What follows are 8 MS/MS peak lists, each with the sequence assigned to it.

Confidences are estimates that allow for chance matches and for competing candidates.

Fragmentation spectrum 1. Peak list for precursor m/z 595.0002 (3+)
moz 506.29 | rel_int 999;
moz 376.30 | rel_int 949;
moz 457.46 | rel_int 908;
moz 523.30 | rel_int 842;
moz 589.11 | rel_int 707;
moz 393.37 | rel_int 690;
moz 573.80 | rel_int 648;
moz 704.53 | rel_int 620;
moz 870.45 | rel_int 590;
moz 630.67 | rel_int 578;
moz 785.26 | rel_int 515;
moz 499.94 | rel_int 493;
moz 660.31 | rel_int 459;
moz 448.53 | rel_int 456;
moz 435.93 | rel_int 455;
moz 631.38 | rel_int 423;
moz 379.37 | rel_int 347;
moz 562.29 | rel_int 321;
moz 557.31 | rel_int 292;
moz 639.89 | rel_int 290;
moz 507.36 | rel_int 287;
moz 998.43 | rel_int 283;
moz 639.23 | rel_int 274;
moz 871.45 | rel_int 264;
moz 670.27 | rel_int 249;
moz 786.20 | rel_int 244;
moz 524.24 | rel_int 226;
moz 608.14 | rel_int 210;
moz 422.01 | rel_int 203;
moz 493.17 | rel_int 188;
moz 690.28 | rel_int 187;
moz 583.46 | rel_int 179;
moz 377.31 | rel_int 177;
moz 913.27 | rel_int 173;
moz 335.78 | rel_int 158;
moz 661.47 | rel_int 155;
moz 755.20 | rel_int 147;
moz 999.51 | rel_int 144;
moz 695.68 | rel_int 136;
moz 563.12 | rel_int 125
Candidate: (tmt)-YLPGPLQDM(ox)FK(tmt)
Confidence in the match: firm, 99%
Chemical formula: C78[13C]8H133N15[15N]2O21S
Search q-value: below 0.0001
Order taken from the database: Y1-L2, P3-G4
Labelled peaks: 335.78 = y3++, 376.30 = y1+, 377.31 = y1+ isotope, 379.37 = b5++, 435.93 = b6++, 457.46 = y5++, 499.94 = b7++, 506.29 = b2+, 507.36 = b2+ isotope, 523.30 = y2+, 524.24 = y2+ isotope, 557.31 = b8++, 562.29 = y7++, 589.11 = prec-H2O+++, 630.67 = b9++, 639.23 = y9++, 660.31 = b4+, 661.47 = b4+ isotope, 670.27 = y3+, 704.53 = b10++, 785.26 = y4+, 786.20 = y4+ isotope, 870.45 = b6+, 871.45 = b6+ isotope, 913.27 = y5+, 998.43 = b7+, 999.51 = b7+ isotope

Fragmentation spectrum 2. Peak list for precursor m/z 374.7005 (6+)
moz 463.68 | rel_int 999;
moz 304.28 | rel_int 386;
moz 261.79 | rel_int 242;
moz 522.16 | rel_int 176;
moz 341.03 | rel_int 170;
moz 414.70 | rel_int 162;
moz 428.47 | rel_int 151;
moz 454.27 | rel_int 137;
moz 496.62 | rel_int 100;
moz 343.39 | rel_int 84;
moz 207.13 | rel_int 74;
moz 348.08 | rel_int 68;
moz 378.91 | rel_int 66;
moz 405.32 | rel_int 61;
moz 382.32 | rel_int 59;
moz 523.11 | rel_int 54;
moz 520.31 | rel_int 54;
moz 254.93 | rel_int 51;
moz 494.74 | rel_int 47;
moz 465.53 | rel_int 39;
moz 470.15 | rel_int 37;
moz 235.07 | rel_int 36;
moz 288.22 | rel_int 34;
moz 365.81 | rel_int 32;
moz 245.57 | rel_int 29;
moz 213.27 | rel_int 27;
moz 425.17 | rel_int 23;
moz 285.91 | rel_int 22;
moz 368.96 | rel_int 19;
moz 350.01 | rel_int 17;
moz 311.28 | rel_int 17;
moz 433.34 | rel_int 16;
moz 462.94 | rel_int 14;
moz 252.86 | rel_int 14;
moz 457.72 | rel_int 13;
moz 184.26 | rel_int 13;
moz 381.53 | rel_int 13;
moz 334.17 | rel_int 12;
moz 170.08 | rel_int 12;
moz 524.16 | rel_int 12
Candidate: (tmt)-HEEHERPPFVAYPHLR
Confidence in the match: firm, 99%
Chemical formula: C100[13C]4H152N29[15N]O26
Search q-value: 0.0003
Organism: Mus musculus
Order taken from the database: H1-P8, V10-A11, L15-R16
Labelled peaks: 261.79 = y4++, 288.22 = y2+, 304.28 = b3-H2O++, 343.39 = y5++, 414.70 = b8+++, 425.17 = y3+, 428.47 = y7++, 463.68 = b9+++, 522.16 = y4+, 523.11 = y4+ isotope

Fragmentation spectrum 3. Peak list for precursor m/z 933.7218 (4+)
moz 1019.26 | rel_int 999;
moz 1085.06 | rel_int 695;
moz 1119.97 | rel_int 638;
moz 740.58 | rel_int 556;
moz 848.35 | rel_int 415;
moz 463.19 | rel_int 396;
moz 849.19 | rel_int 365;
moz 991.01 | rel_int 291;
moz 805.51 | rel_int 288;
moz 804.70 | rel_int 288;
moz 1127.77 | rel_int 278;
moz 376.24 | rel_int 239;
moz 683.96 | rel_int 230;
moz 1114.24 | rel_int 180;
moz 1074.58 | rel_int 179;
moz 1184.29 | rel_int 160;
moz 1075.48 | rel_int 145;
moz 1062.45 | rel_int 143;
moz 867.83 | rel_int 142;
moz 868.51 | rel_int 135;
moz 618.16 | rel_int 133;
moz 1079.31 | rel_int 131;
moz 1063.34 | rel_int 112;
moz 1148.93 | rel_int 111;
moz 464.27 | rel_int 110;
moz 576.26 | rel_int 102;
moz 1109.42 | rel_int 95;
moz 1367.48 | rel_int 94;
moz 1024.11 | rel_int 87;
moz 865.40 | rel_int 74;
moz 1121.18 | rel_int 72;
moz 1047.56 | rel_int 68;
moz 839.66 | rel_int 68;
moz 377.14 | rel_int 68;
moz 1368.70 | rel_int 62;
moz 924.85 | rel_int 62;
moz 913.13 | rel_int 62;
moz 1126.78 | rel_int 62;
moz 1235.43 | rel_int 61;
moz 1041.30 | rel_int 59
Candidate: (tmt)-TTTSEELEDMLESGNPAIFASGIIMDSSISK(tmt)
Confidence in the match: good, 90%
Chemical formula: C154[13C]8H265N35[15N]2O58S2
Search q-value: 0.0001
Organism: Mus musculus
Order taken from the database: T1-D9, M10-L11, N15-I18, F19-I23, I24-M25, D26-S28
Labelled peaks: 376.24 = y1+, 377.14 = y1+ isotope, 463.19 = y2+, 464.27 = y2+ isotope, 576.26 = y3+, 683.96 = y11++ or b10++, 740.58 = b11++, 848.35 = b13++ or y6-NH3+, 865.40 = y6+, 991.01 = y17++, 1019.26 = y18++, 1062.45 = y19++, 1074.58 = b18++, 1109.42 = y8+, 1235.43 = b9+

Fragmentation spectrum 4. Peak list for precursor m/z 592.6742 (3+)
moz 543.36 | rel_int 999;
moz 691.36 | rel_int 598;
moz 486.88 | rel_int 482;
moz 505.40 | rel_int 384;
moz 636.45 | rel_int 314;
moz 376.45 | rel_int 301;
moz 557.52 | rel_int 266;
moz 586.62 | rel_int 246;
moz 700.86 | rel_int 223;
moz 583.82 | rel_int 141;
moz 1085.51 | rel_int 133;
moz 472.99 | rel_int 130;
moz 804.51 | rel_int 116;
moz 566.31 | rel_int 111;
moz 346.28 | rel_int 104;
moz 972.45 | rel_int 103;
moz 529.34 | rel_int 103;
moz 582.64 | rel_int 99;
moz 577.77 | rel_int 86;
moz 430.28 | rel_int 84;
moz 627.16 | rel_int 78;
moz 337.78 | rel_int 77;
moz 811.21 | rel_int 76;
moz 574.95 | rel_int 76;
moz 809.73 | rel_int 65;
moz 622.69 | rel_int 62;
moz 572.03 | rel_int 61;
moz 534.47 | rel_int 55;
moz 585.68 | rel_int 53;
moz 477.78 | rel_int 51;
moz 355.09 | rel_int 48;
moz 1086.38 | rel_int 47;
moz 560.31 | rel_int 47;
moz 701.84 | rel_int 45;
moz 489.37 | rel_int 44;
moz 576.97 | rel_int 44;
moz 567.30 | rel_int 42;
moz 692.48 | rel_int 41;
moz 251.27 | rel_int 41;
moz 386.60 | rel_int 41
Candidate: (tmt)-RDSSPSLIWEK(tmt)
Confidence in the match: firm, 99%
Chemical formula: C74[13C]8H132N18[15N]2O23
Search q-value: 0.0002
Organism: Mus musculus
Order taken from the database: R1-D2, S3-S6
Labelled peaks: 251.27 = b2++, 346.28 = y3++, 376.45 = y1+, 430.28 = b6++, 477.78 = b7-H2O++, 486.88 = b7++, 505.40 = y2+, 534.47 = b8-H2O++, 543.36 = b8++, 560.31 = a3+, 636.45 = b9++, 691.36 = y3+, 692.48 = y3+ isotope, 700.86 = b10++, 804.51 = y4+, 972.45 = b7+, 1085.51 = b8+, 1086.38 = b8+ isotope

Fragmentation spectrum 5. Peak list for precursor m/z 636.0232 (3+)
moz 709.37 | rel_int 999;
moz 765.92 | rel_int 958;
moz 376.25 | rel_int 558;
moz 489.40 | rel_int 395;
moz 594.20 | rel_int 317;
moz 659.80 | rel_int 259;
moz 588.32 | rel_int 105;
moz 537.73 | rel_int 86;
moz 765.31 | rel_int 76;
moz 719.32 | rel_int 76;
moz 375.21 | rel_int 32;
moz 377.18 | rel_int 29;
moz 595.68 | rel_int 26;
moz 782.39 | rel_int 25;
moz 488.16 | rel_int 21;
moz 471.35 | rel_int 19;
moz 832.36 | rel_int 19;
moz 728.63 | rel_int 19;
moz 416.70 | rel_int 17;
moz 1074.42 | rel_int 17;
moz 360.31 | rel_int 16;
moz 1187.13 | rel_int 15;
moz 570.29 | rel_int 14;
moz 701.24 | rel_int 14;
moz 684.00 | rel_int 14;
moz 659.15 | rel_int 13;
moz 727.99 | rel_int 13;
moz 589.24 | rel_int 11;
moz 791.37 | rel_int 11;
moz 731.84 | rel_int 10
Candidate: (tmt)-DQMQQDVIMVLK(tmt)
Confidence in the match: good, 90%
Chemical formula: C77[13C]8H146N18[15N]2O24S2
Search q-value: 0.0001
Organism: Mus musculus
Order taken from the database: D1-D6
Labelled peaks: 376.25 = y1+, 377.18 = y1+ isotope, 488.16 = b6++, 489.40 = y2+, 537.73 = b7++, 588.32 = y3+, 589.24 = y3+ isotope, 594.20 = b8++, 659.80 = b9++, 709.37 = b10++, 719.32 = y4+, 765.92 = b11++, 1074.42 = b7+

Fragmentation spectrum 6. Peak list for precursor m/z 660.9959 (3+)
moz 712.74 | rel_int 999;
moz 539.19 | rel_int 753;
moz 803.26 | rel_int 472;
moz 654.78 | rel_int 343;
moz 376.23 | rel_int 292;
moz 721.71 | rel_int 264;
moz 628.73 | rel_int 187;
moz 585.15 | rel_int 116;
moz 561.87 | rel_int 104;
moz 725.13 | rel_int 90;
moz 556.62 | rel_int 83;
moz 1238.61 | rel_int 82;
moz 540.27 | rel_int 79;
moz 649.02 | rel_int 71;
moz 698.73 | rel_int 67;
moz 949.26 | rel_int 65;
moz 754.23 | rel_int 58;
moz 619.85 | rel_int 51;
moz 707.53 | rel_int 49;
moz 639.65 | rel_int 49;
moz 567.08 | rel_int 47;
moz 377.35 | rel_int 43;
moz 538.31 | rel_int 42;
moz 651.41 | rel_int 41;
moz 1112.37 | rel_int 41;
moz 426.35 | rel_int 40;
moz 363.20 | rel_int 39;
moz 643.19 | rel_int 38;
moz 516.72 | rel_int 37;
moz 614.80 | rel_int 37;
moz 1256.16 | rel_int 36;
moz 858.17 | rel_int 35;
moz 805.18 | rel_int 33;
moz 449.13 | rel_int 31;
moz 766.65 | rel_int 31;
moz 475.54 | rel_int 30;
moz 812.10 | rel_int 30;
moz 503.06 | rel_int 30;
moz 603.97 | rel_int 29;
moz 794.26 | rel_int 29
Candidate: (tmt)-DSAPYGEYGSWYK(tmt)
Confidence in the match: firm, 99%
Chemical formula: C87[13C]8H131N17[15N]2O27
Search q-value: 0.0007
Organism: Mus musculus
Order taken from the database: D1-A3, P4-E7
Labelled peaks: 363.20 = y3++, 376.23 = y1+, 377.35 = y1+ isotope, 503.06 = b3+, 516.72 = y6++, 539.19 = y2+, 540.27 = y2+ isotope, 556.62 = b8++, 585.15 = b9++, 619.85 = b10-H2O++, 628.73 = b10++, 654.78 = prec-H2O+++, 712.74 = b11-H2O++, 721.71 = b11++, 725.13 = y3+, 803.26 = b12++, 949.26 = b7+, 1112.37 = b8+, 1238.61 = b10-H2O+

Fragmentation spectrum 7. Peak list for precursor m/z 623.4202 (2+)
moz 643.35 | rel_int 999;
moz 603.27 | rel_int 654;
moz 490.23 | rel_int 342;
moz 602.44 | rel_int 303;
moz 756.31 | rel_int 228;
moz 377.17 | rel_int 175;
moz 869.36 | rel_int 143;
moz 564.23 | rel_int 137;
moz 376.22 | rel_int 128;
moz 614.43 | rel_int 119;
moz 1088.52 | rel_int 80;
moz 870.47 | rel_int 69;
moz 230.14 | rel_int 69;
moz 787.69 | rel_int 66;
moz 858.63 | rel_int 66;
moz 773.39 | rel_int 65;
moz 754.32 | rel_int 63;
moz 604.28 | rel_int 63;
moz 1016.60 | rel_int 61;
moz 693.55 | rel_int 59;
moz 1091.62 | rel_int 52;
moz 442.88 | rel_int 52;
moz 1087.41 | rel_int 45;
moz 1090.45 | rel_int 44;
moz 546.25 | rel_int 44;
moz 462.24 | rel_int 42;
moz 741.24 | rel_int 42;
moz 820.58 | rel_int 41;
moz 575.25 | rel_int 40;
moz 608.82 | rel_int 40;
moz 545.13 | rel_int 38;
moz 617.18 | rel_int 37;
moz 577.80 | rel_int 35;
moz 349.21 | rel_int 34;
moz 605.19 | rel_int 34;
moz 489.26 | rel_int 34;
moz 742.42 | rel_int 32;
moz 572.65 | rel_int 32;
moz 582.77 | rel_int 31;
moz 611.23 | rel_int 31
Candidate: (tmt)-FIIPGIK(tmt)
Confidence in the match: firm, 99%
Chemical formula: C56[13C]8H106N10[15N]2O12
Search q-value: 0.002
Organism: Mus musculus
Order taken from the database: none
Labelled peaks: 349.21 = a1+, 376.22 = y1+, 377.17 = b1+, 462.24 = a2+, 489.26 = y2+, 490.23 = b2+, 546.25 = y3+, 575.25 = a3+, 603.27 = b3+, 604.28 = b3+ isotope, 614.43 = prec-H2O++, 643.35 = y4+, 756.31 = y5+, 869.36 = y6+, 870.47 = b6+

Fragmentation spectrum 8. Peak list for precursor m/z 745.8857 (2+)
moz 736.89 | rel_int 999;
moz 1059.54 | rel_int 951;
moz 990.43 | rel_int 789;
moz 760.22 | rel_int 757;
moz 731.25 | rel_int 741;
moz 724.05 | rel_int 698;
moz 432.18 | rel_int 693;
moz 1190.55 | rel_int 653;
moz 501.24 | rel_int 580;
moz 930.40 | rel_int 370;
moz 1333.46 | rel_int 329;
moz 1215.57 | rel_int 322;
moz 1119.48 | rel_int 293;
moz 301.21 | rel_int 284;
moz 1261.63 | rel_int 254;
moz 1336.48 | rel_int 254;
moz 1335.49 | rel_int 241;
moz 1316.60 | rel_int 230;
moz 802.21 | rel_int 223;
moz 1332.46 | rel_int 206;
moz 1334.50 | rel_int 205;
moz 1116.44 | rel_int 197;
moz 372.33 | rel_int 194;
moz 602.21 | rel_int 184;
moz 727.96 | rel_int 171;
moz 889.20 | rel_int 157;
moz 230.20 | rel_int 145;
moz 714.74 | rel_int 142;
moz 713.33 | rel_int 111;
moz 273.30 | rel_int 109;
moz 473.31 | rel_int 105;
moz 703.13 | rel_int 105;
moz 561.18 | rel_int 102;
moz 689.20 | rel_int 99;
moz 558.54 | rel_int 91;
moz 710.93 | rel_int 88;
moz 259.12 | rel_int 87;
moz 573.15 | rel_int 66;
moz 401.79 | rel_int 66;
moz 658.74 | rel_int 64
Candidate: (tmt)-AAETEAQEGVTR
Confidence in the match: firm, 99%
Chemical formula: C58[13C]4H104N17[15N]O24
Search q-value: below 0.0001
Organism: Mus musculus
Order taken from the database: none
Labelled peaks: 259.12 = y2-NH3+, 273.30 = a1+, 301.21 = b1+, 372.33 = b2+, 401.79 = b6++, 432.18 = y4+, 473.31 = a3+, 501.24 = b3+, 561.18 = y5+, 602.21 = b4+, 658.74 = b11++, 689.20 = y6+, 713.33 = b5-H2O+, 731.25 = b5+, 736.89 = prec-H2O++, 760.22 = y7+, 930.40 = b7+, 990.43 = y9+, 1059.54 = b8+, 1116.44 = b9+, 1119.48 = y10+, 1190.55 = y11+, 1215.57 = b10+, 1316.60 = b11+

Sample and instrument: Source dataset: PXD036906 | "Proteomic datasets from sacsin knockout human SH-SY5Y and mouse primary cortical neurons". Taxon: Mus musculus. enzyme=trypsin. Fragmentation was done with CID. Fragment tolerance: 0.5 m/z.